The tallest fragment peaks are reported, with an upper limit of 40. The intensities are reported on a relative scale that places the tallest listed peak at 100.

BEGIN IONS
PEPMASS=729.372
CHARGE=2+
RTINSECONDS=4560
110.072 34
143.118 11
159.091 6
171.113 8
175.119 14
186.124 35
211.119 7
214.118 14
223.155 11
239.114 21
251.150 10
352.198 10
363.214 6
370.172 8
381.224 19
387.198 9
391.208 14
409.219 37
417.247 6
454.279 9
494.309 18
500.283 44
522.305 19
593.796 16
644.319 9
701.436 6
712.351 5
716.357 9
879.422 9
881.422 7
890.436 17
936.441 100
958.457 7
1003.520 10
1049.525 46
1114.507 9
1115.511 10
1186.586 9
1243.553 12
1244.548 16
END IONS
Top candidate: GITHIGYTDLPS(+27.99)R
Confidence in the match: 0.90
Elemental formula: C64H100N18O21 | Monoisotopic mass: 1456.7310 Da | Share of listed intensity explained: 75% | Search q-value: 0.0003 | Protein match: NAD(P) transhydrogenase, mitochondrial (Nnt, Q61941) | Location: 367-379 | Taxon: Mus musculus
Labelled peaks:
| m/z | ion |
|---|---|
| 175.119 | y1 |
| 387.198 | y3 |
| 500.283 | y4 |
| 716.357 | y6 |
| 879.422 | y7 |
| 936.441 | y8 |
| 1049.525 | y9 |
| 1186.586 | y10 |
| 593.796 | y10^2+ |
| 644.319 | y11^2+ |
| 171.113 | b2 |
| 409.219 | b4 |
| 522.305 | b5 |
| 958.457 | b9 |
| 370.172 | y3-NH3 |
| 391.208 | b4-H2O |
| 143.118 | a2 |
| 381.224 | a4 |
| 494.309 | a5 |
| 211.119 | internal-TH-CO |
| 223.155 | internal-HI-CO |
| 239.114 | internal-TH |
| 251.150 | internal-HI |
| 352.198 | internal-ITH |
| 110.072 | imm H |

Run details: Sample organism: Mus musculus. The sample: genotype: wild type; material: heart; extract: integral membrane fraction (carbonate-extracted); time: adult. Proteins were proteolysed with trypsin.